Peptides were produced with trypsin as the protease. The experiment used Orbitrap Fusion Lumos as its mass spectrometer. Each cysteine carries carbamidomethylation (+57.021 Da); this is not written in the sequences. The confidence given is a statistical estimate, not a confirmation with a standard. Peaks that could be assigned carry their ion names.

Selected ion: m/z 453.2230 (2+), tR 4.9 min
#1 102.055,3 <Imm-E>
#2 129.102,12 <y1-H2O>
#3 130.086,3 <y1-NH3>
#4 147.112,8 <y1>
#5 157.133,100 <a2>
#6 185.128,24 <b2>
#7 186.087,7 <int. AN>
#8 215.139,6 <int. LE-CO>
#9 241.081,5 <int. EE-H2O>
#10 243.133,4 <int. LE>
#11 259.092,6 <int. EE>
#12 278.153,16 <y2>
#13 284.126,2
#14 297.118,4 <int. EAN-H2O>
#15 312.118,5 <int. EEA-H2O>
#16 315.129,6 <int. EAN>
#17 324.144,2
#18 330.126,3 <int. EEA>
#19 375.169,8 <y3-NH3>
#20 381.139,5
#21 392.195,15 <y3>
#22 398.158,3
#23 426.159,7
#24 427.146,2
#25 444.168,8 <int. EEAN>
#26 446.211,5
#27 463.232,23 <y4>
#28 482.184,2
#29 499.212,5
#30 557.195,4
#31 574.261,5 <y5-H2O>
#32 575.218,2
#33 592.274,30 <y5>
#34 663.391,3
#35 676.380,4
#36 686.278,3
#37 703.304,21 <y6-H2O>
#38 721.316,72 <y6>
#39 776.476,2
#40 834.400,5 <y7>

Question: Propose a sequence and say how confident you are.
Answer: ALEEANMK
Confidence in the match: firm
Next best: nothing close

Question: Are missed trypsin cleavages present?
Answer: No site was missed.